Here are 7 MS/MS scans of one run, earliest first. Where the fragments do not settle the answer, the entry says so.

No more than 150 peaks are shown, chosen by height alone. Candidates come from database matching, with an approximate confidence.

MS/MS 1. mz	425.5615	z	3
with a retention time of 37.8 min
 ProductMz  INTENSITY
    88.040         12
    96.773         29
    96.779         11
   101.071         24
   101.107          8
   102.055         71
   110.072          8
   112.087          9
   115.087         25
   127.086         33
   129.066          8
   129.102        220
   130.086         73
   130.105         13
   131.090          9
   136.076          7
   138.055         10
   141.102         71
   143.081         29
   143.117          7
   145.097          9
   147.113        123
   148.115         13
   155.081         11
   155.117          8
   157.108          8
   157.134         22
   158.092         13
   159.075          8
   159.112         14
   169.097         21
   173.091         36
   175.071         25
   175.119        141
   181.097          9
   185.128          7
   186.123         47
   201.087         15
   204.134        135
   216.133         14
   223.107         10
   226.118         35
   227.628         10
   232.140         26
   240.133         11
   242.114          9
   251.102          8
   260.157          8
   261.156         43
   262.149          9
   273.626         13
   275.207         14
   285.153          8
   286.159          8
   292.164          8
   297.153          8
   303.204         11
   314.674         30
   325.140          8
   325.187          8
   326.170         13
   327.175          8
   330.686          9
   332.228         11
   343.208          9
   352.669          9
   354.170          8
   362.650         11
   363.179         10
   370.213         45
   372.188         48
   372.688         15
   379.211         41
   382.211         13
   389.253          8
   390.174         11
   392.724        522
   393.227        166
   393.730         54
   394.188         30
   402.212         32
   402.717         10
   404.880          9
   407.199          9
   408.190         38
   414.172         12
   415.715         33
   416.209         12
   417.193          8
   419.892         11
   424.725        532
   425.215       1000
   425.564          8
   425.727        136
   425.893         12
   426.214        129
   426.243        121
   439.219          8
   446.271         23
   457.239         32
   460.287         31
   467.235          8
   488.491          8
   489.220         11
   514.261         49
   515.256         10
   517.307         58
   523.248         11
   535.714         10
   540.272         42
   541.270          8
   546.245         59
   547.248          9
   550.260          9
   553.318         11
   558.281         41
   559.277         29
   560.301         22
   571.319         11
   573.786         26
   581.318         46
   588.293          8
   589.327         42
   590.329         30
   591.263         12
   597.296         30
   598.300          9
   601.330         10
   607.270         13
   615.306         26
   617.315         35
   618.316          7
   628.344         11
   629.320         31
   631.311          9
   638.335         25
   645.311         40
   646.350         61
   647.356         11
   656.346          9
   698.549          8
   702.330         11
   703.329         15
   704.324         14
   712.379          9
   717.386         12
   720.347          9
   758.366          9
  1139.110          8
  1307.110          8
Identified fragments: D immonium (88.040); a1 (101.107); E immonium (102.055); b3-H2O 2+ (127.086); y1-H2O (129.102); y1-NH3 (130.086); y1-H2O 13C (130.105); y1-NH3 13C (131.090); y1 (147.113); y1 13C (148.115); y5-H2O 2+ (314.674); b4-NH3 (325.187); y2 (332.228); y3 (446.271); b5 (457.239); y8 2+ (467.235); y4 (517.307); b6-H2O (540.272); b6 (558.281); y11 2+ (573.786); a7 (601.330); y5-H2O (628.344); b7 (629.320); y5 (646.350); y5 13C (647.356); y6 (717.386); b8 (758.366)
Peptide: KAAADTAEANK(cam)K
How sure: 45%
Next best: (cam)-KAAADTAEANKK (prob. 15%); K(cam)AAADTAEANKK (prob. 10%); something unlisted (prob. 30%)

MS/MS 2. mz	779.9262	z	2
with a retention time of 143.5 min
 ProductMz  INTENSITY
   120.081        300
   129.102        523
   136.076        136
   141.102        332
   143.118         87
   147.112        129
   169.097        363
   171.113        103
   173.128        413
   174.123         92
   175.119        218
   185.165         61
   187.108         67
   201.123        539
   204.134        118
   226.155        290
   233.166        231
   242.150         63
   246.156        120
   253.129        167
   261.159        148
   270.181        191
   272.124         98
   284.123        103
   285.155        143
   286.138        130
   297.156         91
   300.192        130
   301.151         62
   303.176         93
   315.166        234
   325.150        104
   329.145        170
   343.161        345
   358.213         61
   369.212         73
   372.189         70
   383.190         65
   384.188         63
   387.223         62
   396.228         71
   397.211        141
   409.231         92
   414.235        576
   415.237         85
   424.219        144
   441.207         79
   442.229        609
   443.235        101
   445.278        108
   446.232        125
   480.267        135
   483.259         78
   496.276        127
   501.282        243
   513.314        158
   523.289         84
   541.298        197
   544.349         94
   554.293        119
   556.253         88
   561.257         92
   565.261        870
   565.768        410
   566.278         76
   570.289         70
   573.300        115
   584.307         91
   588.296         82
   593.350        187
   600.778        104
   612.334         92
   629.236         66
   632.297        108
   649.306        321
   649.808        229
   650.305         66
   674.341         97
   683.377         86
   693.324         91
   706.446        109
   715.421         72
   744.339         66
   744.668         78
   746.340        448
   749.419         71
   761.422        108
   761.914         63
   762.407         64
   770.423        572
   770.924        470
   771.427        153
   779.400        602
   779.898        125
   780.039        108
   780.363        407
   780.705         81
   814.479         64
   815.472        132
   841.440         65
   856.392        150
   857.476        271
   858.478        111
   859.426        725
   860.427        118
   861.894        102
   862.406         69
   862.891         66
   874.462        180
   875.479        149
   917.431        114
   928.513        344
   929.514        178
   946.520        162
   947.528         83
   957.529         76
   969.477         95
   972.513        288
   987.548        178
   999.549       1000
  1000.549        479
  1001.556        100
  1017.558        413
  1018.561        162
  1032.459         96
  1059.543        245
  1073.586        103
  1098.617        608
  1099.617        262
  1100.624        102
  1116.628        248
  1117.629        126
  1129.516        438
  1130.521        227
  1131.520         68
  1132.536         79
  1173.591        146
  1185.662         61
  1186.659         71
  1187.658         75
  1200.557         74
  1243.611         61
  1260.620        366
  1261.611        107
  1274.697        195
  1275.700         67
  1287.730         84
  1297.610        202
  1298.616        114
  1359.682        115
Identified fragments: a1 (129.102); y1 (175.119); b2 (285.155); b3 (372.189); b4-H2O (441.207); b5-H2O (554.293); y5 (573.300); y6 (674.341); y8 (874.462); y9 (987.548); y11 (1187.658); y12 (1274.697); y12 13C (1275.700)
Peptide: (cam)-VQSSLLSLTPATER
How sure: 40%
Next best: something unlisted (prob. 60%)

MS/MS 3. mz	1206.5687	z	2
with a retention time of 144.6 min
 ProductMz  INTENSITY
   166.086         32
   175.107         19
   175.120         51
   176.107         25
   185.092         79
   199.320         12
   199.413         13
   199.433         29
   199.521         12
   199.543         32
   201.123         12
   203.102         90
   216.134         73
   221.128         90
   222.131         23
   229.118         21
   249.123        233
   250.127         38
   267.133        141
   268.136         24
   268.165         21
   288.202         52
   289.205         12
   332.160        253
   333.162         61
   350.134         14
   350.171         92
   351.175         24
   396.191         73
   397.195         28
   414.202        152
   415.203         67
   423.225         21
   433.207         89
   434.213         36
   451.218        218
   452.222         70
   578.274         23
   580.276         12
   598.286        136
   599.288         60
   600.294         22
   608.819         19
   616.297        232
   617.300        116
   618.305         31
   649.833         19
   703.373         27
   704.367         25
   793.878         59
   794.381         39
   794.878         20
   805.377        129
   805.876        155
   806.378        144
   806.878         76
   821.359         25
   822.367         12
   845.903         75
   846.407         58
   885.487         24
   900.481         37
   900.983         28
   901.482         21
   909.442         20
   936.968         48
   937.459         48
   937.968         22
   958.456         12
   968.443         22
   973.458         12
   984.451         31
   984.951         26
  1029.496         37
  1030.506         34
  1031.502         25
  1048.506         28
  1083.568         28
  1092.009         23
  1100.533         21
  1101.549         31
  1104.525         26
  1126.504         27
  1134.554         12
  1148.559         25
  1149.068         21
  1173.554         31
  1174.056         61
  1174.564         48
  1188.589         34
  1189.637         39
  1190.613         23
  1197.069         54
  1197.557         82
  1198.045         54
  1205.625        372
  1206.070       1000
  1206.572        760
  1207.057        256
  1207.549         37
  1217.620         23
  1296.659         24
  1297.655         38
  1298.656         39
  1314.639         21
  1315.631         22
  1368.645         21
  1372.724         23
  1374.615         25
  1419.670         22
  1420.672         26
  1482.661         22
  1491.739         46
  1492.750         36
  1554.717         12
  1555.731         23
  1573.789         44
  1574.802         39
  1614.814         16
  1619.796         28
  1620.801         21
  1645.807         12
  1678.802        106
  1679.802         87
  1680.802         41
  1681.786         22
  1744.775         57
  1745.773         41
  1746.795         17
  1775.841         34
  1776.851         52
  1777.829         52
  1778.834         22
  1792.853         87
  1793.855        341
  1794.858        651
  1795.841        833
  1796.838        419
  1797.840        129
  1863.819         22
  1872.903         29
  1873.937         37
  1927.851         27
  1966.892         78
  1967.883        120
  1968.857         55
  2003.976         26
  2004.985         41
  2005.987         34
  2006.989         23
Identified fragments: y1 (175.120); a2 (201.123); b2 (229.118); y5 (578.274); y8 (821.359); y8 13C (822.367); y9 (968.443); y19 2+ (984.451); y19 2+ 13C (984.951); y20 2+ (1048.506); y21 2+ (1092.009); y11 (1126.504); y22 2+ (1148.559); y22 2+ 13C (1149.068); precursor-H2O 2+ (1197.069); precursor 2+ (1206.070); precursor 2+ 13C (1206.572); y13 (1368.645); y14 (1482.661); y19 (1967.883)
Peptide: DLSKPSTQ(deam)ANLESAFGGESMANR isolated at M+1
How sure: 25%
Next best: DLSKPSTQAN(deam)LESAFGGESMANR isolated at M+1 (prob. 25%); something unlisted (prob. 50%)

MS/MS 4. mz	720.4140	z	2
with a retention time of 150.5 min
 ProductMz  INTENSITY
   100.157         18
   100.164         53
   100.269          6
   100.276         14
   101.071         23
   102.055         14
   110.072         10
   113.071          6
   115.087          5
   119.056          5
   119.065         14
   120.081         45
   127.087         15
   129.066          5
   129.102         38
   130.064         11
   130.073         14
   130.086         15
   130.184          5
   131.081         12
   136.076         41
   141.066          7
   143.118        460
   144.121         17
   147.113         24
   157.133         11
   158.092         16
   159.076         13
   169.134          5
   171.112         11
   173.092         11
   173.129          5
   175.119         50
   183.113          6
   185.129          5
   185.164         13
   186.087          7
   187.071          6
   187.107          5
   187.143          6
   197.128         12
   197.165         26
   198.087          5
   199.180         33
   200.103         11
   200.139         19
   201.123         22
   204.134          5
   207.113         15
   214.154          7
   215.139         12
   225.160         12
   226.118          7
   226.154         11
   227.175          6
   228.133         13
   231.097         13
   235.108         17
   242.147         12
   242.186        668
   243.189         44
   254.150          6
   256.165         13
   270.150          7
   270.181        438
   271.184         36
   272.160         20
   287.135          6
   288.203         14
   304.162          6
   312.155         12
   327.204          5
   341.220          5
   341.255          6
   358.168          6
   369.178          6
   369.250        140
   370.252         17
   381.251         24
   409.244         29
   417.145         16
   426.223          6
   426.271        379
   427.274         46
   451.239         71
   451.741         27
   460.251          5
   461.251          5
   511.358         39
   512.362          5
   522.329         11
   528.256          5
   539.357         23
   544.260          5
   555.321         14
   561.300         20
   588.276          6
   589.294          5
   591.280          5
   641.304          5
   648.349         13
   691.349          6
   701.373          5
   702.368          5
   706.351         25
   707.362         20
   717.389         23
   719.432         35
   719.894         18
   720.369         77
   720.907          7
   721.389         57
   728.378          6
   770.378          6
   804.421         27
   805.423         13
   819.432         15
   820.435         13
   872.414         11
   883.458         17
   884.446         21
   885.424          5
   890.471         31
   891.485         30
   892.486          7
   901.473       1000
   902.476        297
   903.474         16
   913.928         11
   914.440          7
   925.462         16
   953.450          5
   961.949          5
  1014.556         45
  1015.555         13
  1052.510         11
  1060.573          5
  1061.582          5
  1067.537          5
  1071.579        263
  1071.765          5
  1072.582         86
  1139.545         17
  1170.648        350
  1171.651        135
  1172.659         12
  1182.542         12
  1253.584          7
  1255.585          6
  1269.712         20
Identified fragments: E immonium (102.055); internal TG-CO (131.081); internal TG-H2O (141.066); a1 (143.118); a1 13C (144.121); y1-NH3 (158.092); internal TG (159.076); b1 (171.112); internal VT-CO (173.129); y1 (175.119); internal VT-H2O (183.113); internal VT (201.123); a2 (242.186); a2 13C (243.189); internal VVG (256.165); b2 (270.181); b2 13C (271.184); y2-NH3 (287.135); y2 (304.162); a3 (341.255); b3 (369.250); b3 13C (370.252); b4 (426.271); b4 13C (427.274); y9 2+ (451.239); y9 2+ 13C (451.741); y4 (460.251); a5 (511.358); a5 13C (512.362); b5 (539.357); y5 (561.300); y7 (717.389); y8 (804.421); y8 13C (805.423); y9-H2O (883.458); y9-NH3 (884.446); y9 (901.473); y9 13C (902.476); y9 13C2 (903.474); y10 (1014.556); y10 13C (1015.555); y11 (1071.579); y11 13C (1072.582); y12 (1170.648); y12 13C (1171.651); y12 13C2 (1172.659); y13 (1269.712)
Peptide: (cam)-LVVGIPSGVTGVER
How sure: 85%
Next best: something unlisted (prob. 15%)
Modifications: carbamidomethylation on the N-terminus
Calculated mass: 1438.8144 Da
Explained intensity: 78%
Stretches of unproven order: G8-V9, G11-V12

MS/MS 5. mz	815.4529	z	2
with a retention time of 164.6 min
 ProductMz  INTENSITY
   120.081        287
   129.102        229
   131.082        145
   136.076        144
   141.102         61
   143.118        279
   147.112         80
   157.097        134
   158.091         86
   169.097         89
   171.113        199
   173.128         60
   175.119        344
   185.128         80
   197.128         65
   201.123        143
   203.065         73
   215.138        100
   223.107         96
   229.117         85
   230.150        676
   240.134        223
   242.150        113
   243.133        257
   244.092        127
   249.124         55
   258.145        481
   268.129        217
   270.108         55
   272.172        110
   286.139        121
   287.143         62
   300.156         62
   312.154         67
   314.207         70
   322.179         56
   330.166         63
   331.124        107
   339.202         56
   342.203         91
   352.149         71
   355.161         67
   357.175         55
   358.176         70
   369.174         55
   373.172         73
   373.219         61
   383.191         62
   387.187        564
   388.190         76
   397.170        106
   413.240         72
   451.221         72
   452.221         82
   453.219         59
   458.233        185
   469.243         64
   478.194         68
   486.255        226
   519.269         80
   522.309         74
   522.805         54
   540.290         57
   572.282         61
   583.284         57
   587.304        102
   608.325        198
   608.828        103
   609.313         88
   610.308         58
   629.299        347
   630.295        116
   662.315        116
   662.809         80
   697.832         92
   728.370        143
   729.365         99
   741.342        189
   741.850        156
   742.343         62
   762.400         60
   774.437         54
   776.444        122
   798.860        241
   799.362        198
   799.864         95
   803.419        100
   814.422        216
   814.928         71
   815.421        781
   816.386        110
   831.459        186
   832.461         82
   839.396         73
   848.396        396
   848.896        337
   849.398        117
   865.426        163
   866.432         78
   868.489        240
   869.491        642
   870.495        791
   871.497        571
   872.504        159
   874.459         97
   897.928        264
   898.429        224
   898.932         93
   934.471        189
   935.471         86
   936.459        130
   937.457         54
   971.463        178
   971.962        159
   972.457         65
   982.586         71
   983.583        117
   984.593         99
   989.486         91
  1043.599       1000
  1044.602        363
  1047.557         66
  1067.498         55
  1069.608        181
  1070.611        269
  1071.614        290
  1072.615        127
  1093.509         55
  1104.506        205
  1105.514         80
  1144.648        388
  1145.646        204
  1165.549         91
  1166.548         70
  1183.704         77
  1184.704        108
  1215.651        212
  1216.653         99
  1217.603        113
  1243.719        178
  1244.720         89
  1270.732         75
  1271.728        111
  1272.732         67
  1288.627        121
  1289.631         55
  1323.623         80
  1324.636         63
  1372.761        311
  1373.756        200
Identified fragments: F immonium (120.081); a1 (131.082); y1-NH3 (158.091); y1 (175.119); a2 (230.150); b2-H2O (240.134); b2 (258.145); internal EVT-H2O (312.154); internal EVT (330.166); b3-H2O (369.174); b3 (387.187); b3 13C (388.190); b4 (486.255); y10 2+ (522.309); b5 (587.304); y7 (776.444); y10 (1043.599); y10 13C (1044.602); y11 (1144.648); y11 13C (1145.646); y12 (1243.719); y12 13C (1244.720); y13 (1372.761); y13 13C (1373.756)
Peptide: (cam)-TVEVTPGIGQVAVFR
How sure: 35%
Next best: something unlisted (prob. 65%)

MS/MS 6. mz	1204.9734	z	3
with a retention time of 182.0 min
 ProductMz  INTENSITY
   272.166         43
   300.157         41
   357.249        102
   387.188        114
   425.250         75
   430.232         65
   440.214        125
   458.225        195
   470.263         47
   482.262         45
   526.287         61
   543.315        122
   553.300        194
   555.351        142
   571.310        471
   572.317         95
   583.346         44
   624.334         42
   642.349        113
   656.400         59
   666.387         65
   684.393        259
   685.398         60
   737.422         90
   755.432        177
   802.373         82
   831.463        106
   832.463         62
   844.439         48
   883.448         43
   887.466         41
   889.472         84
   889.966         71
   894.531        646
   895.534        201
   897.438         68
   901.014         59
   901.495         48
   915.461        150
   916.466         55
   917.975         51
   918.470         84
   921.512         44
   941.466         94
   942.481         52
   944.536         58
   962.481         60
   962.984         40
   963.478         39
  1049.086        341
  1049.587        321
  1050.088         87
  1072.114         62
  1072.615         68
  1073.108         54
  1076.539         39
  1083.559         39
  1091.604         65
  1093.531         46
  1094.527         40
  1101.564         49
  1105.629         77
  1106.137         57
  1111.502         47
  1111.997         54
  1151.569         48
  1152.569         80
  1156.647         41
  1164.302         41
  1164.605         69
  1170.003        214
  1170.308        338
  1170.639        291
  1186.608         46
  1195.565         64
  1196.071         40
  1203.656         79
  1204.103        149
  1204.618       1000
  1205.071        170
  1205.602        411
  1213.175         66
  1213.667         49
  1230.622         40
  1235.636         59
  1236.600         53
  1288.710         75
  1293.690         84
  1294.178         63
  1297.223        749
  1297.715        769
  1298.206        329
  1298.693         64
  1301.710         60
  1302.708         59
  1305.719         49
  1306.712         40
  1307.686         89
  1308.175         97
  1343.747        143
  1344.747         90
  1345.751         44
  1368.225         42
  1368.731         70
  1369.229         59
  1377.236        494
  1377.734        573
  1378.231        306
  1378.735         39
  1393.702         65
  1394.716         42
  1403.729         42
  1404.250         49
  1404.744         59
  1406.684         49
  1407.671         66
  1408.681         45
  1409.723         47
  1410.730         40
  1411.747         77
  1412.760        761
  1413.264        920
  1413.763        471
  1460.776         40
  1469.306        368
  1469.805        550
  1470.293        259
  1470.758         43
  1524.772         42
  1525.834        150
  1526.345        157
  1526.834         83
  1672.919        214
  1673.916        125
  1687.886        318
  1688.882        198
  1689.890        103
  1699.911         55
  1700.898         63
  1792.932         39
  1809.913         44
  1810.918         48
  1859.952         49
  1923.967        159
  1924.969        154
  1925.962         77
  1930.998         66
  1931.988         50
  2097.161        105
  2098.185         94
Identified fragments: internal LDA (300.157); y3 (357.249); b4 (387.188); internal PAQK (425.250); a5 (430.232); b5-H2O (440.214); b5 (458.225); a6 (543.315); b6-H2O (553.300); y5 (555.351); b6 (571.310); b6 13C (572.317); a7 (656.400); b7-H2O (666.387); b7 (684.393); b7 13C (685.398); b8-H2O (737.422); b8 (755.432); a9 (887.466); y16 2+ (889.472); y8 (894.531); y8 13C (895.534); b9 (915.461); b9 13C (916.466); b11 (1083.559); b23-NH3 2+ (1151.569); b14-H2O (1393.702); b14-H2O 13C (1394.716)
Peptide: TGLDALIAC(cam)PANTLPAQKPEAEGM(cam)VIPIEPTPLK
How sure: 15%
Next best: TGLDALIAC(cam)PANTLPAQKPEAE(cam)GMVIPIEPTPLK (prob. 10%); TGLDALIAC(cam)PANTLPAQKPE(cam)AEGMVIPIEPTPLK (prob. 10%); something unlisted (prob. 65%)

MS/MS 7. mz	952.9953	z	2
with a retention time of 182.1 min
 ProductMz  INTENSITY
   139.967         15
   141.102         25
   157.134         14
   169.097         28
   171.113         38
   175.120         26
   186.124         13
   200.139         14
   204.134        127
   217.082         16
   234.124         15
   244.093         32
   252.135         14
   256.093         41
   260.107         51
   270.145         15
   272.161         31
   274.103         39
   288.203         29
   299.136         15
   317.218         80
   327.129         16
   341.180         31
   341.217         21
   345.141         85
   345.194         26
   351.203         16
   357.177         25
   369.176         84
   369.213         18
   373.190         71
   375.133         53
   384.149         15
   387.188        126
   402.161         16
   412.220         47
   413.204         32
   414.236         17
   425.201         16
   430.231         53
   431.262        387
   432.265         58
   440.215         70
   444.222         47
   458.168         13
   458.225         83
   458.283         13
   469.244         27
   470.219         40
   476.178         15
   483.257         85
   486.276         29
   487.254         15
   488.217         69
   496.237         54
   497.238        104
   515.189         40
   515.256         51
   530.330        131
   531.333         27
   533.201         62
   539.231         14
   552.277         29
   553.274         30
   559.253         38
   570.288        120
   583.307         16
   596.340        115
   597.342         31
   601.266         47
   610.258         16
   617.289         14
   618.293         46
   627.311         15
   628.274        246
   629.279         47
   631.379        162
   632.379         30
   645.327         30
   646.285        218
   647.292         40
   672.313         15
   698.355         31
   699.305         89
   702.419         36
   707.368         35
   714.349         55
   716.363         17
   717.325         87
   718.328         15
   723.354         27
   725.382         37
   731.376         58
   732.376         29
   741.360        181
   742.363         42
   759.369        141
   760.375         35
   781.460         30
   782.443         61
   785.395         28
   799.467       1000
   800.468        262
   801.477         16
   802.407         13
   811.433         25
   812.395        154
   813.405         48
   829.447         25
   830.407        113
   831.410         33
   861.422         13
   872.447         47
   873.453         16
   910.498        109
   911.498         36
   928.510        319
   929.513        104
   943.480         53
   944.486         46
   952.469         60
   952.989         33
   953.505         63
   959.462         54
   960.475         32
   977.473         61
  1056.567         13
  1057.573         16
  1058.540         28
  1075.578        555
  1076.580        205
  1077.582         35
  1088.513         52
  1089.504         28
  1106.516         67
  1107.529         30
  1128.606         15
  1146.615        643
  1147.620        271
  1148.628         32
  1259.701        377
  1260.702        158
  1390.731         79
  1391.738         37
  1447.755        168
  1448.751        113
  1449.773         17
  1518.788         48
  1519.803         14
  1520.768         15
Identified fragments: no ion series assigned
Peptide: no peptide assigned

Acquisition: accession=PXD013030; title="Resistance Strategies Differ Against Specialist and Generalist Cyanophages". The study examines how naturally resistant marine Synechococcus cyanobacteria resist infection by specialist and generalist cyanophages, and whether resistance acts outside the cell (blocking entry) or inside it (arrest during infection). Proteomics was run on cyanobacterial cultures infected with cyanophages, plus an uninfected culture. Experimental condition: organism: Synechococcus; treatment: cyanophage infection. Proteins were cut into peptides with trypsin. Tandem mass spectra were obtained on Q Exactive by means of HCD fragmentation.